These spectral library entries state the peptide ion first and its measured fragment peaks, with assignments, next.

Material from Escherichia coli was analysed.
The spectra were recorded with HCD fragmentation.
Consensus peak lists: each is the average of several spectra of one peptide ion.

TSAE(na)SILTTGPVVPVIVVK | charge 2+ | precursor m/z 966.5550
110.071=0.15
120.081=0.17
129.102=0.55 [y1-H2O]
130.087=0.45 [y1-NH3]
143.118=0.17
147.113=0.99 [y1]
161.092=0.17 [a2]
169.134=0.61
171.077=0.27 [b2-H2O]
171.113=0.29
171.150=0.16
175.119=0.23
183.150=0.13
185.165=0.22
189.087=0.26 [b2]
201.087=0.17
228.135=0.16
233.132=0.15
242.114=0.39 [b3-H2O]
246.182=0.78 [y2]
254.150=0.13 [GPV internal]
256.130=0.13 [TGP internal]
260.125=0.15 [b3]
261.127=0.19
288.119=0.20
310.213=0.50 [PVI internal]
318.149=0.51
345.251=0.31 [y3]
375.169=0.12
389.168=0.17
389.240=0.15
458.188=0.19
458.335=0.14 [y4]
476.199=0.14
498.256=0.18
567.281=0.18
571.273=0.14
576.298=0.28
585.290=0.14
590.298=0.16
639.833=0.13
666.349=0.13
676.438=0.18
688.359=0.13
704.385=0.13
971.624=0.13
983.466=0.25 [b10]
1028.650=0.21
1072.590=0.25
1129.698=0.23
1151.594=0.23 [a12]
1179.588=0.48 [b12]
1230.746=0.42
1250.662=0.79 [a13]
1278.657=1.00 [b13]
1343.830=0.42
1446.783=0.48 [a15]
1474.778=0.41 [b15]
1543.942=0.14
1559.869=0.47 [a16]
1587.863=0.22 [b16]
1658.934=0.45 [a17]
1686.940=0.13 [b17]
1758.009=0.16
Match confidence: secure, 99%

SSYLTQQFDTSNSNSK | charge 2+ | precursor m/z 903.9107
129.103=0.10 [y1-H2O]
130.087=0.05 [y1-NH3]
136.076=1.00 [imm(Y)]
147.113=0.10 [y1]
175.072=0.04 [b2]
175.120=0.03
187.072=0.05
187.145=0.03 [LT-CO internal]
197.130=0.04 [LT-H2O internal]
212.104=0.05 [TQ-H2O internal]
215.140=0.09 [LT internal]
230.114=0.13 [TQ internal]
234.146=0.15 [y2]
240.099=0.06
244.094=0.03
244.167=0.05
249.161=0.10 [YL-CO internal]
251.104=0.05 [SY internal]
258.110=0.04
277.155=0.08 [YL internal]
302.100=0.04
312.158=0.06
320.125=0.74 [b3-H2O]
325.189=0.03
331.163=0.03 [y3-NH3]
338.135=0.46 [b3]
348.189=0.10 [y3]
358.174=0.06 [TQQ internal]
360.193=0.05
372.180=0.06
378.196=0.05
420.249=0.06
421.172=0.07
423.226=0.06 [a4]
435.222=0.13 [y4]
451.221=0.11 [b4]
516.250=0.06
532.237=0.04 [y5-NH3]
534.258=0.09 [b5-H2O]
549.265=0.12 [y5]
552.271=0.08 [b5]
619.274=0.05 [y6-NH3]
636.299=0.16 [y6]
654.310=0.07
737.343=0.26 [y7]
785.352=0.06
789.432=0.08
835.351=0.04 [y8-NH3]
840.468=0.04
852.371=0.27 [y8]
982.428=0.05
999.440=0.34 [y9]
1003.426=0.15
1102.500=0.04
1109.492=0.05 [y10-H2O]
1110.470=0.16 [y10-NH3]
1127.497=0.19 [y10]
1189.526=0.09
1220.536=0.03
1238.535=0.16 [y11-NH3]
1255.561=0.08 [y11]
1339.582=0.04 [y12-NH3]
1356.606=0.24 [y12]
1469.693=0.04 [y13]
Match confidence: secure, 99%

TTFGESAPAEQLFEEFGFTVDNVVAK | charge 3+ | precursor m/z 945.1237
199.181=0.20
200.140=0.14 [y4-NH3^2]
211.145=0.12
215.140=0.21
217.135=0.08
218.152=0.26 [y2]
227.103=0.15
227.176=0.40
229.156=0.28
230.114=0.11
244.130=0.33
259.094=0.15
261.159=0.10
263.141=0.10
298.140=0.13 [PAE internal]
298.213=0.48
317.219=0.28 [y3]
332.163=0.09 [b3-H2O]
344.181=0.20
360.192=0.14
383.234=0.08
426.197=0.29 [PAEQ internal]
433.280=0.11
464.252=0.20
492.318=0.11
529.260=0.11
530.334=0.21 [y5]
536.238=0.11 [b5]
539.281=0.19 [PAEQL internal]
583.329=0.18
627.320=0.12
645.364=0.28 [y6]
658.288=0.14
676.292=0.29 [b7-H2O]
694.300=0.20 [b7]
715.915=0.11
737.425=0.08
744.428=0.25 [y7]
753.336=0.16
797.455=0.11
805.505=0.09
815.392=0.16
845.479=0.50 [y8]
882.381=0.16
924.960=0.18
926.506=0.22
927.488=0.12
981.456=0.12
991.432=0.08 [b10]
992.554=0.27 [y9]
993.536=0.13
1049.565=0.68 [y10]
1119.502=0.26 [b11]
1149.645=0.15
1196.632=0.33 [y11]
1197.620=0.14 [y11 13C]
1214.564=0.11 [b12-H2O]
1220.690=0.15
1232.591=0.19 [b12]
1325.665=0.17 [y12]
1430.829=1.00
1454.714=0.14 [y13]
1601.762=0.13 [y14]
1664.921=0.15
Match confidence: secure, 99%